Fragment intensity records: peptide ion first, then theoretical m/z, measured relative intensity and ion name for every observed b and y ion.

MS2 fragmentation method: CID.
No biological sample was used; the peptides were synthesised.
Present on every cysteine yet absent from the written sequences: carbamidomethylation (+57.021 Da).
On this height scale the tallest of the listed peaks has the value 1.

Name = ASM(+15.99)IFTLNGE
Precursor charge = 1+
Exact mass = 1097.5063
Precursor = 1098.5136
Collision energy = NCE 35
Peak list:
1. 419.196|0.06 <b4>
2. 533.257|0.27 <y5>
3. 566.264|0.29 <b5>
4. 667.312|0.37 <b6>
5. 680.325|0.40 <y6>
6. 780.396|1.00 <b7>
7. 793.409|0.12 <y7>
8. 894.439|0.65 <b8>
9. 940.444|0.06 <y8>
10. 951.460|0.54 <b9>
11. 1027.476|0.04 <y9>

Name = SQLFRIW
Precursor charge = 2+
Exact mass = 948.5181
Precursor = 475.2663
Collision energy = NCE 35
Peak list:
1. 205.097|0.28 <y1>
2. 216.098|0.08 <b2>
3. 311.179|0.37 <y4++>
4. 318.181|0.22 <y2>
5. 329.182|0.22 <b3>
6. 373.221|0.05 <b6++>
7. 431.750|0.07 <y6++>
8. 621.351|1.00 <y4>
9. 632.352|0.26 <b5>
10. 734.435|0.15 <y5>
11. 745.436|0.43 <b6>

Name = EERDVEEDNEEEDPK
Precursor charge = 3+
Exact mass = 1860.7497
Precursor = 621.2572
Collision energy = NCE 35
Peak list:
1. 244.166|0.77 <y2>
2. 259.092|0.05 <b2>
3. 359.193|0.28 <y3>
4. 373.664|0.02 <y6++>
5. 379.669|0.05 <b6++>
6. 415.194|0.02 <b3>
7. 430.685|0.07 <y7++>
8. 444.191|0.07 <b7++>
9. 488.235|0.43 <y4>
10. 501.704|0.15 <b8++>
11. 530.221|0.03 <b4>
12. 552.720|0.15 <y9++>
13. 558.726|0.10 <b9++>
14. 629.289|0.09 <b5>
15. 687.768|0.18 <b11++>
16. 746.320|0.29 <y6>
17. 752.290|0.19 <b12++>
18. 758.332|0.18 <b6>
19. 802.340|0.27 <y13++>
20. 809.803|1.00 <b13++>
21. 858.329|0.03 <b14++>
22. 860.363|0.18 <y7>
23. 887.374|0.11 <b7>
24. 975.390|0.13 <y8>
25. 1002.401|0.08 <b8>
26. 1104.433|0.06 <y9>
27. 1116.444|0.03 <b9>
28. 1245.487|0.01 <b10>

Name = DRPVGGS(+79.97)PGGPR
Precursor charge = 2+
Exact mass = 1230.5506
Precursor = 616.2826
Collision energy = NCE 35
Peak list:
1. 272.135|0.13 <b2>
2. 329.193|0.06 <y3>
3. 432.192|0.03 <y9++>
4. 468.257|0.03 <b4>
5. 480.719|0.03 <y10++>
6. 483.267|1.00 <y5>
7. 525.278|0.02 <b5>
8. 529.227|0.02 <b11++>
9. 558.769|0.85 <y11++>
10. 582.299|0.03 <b6>
11. 650.266|0.01 <y6>
12. 749.298|0.05 <b7>
13. 764.309|0.03 <y8>
14. 863.377|0.05 <y9>
15. 903.372|0.04 <b9>
16. 960.393|0.19 <b10>

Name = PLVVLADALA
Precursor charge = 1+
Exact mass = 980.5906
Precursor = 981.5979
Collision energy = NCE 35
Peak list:
1. 310.213|0.01 <b3>
2. 409.281|0.03 <b4>
3. 522.365|0.05 <b5>
4. 573.324|0.01 <y6>
5. 593.402|0.13 <b6>
6. 672.393|0.01 <y7>
7. 708.429|0.15 <b7>
8. 779.466|0.56 <b8>
9. 892.550|1.00 <b9>

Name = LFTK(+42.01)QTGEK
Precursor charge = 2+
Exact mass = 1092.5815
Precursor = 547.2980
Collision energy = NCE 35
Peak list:
1. 261.160|0.22 <b2>
2. 276.155|0.03 <y2>
3. 330.689|0.01 <b5++>
4. 333.177|0.09 <y3>
5. 362.207|0.06 <b3>
6. 366.698|0.03 <y6++>
7. 381.213|0.02 <b6++>
8. 409.724|0.04 <b7++>
9. 417.222|0.44 <y7++>
10. 434.225|0.16 <y4>
11. 474.245|0.07 <b8++>
12. 490.756|0.29 <y8++>
13. 532.313|0.11 <b4>
14. 562.283|0.14 <y5>
15. 660.372|0.10 <b5>
16. 732.389|0.14 <y6>
17. 761.419|0.06 <b6>
18. 818.441|0.04 <b7>
19. 833.436|1.00 <y7>
20. 947.483|0.13 <b8>
21. 980.505|0.05 <y8>

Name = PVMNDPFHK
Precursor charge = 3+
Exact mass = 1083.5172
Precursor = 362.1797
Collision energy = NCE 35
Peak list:
1. 147.113|0.04 <y1>
2. 197.128|0.06 <b2>
3. 264.650|1.00 <y4++>
4. 284.172|0.03 <y2>
5. 322.164|0.01 <y5++>
6. 328.169|0.03 <b3>
7. 379.185|0.01 <y6++>
8. 431.240|0.07 <y3>
9. 442.212|0.08 <b4>
10. 444.705|0.24 <y7++>
11. 469.713|0.06 <b8++>
12. 494.239|0.12 <y8++>
13. 528.293|0.12 <y4>
14. 557.239|0.54 <b5>
15. 643.320|0.02 <y5>
16. 757.363|0.03 <y6>